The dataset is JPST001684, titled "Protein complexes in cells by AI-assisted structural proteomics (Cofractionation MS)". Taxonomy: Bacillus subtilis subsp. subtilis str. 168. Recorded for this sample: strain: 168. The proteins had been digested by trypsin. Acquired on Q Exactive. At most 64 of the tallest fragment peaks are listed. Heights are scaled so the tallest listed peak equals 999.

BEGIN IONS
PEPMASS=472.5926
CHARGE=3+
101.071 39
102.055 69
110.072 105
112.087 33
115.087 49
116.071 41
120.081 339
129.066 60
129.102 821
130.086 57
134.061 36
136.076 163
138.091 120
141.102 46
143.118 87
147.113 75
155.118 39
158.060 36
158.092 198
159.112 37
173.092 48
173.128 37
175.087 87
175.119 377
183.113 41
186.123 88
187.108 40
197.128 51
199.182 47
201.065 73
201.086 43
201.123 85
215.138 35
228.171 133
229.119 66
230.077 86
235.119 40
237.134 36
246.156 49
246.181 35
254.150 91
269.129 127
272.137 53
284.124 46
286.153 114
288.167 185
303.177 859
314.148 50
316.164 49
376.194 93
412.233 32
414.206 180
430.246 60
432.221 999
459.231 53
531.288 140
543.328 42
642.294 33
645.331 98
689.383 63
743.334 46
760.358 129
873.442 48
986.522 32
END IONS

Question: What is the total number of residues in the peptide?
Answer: 12 residues long.

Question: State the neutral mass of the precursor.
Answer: 1414.756 Da, where the mass equals 3 times (m/z − 1.00728).

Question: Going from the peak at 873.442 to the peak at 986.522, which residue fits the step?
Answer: Delta = 113.080; match: leucine or isoleucine (L/I) (residue mass 113.084).

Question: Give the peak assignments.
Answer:
175.119  y1 +R
246.156  y2 +A
303.177  y3 +G
432.221  y4 +E
531.288  y5 +V
645.331  y6 +N
760.358  y7 +D
873.442  y8 +L
986.522  y9 +I
228.171  b2 +VK
430.246  b3 +W[Oxidation]
543.328  b4 +I
158.092  y1-NH3
286.153  y3-NH3
414.206  y4-H2O
743.334  y7-NH3
412.233  b3-H2O
101.071  int GA-CO
129.066  int GA
201.123  int LD-CO
229.119  int LD
230.077  int DN
316.164  int W[Oxidation]I
102.055  E immonium
112.087  R-NH3 immonium

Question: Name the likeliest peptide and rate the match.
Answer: VKW[Oxidation]ILDNVEGAR 90%

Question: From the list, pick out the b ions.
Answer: b2, b3 and b4.

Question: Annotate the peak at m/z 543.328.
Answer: The peak at m/z 543.328 comes from b4, that is, the first 4 residues (VKWI), charge 1+.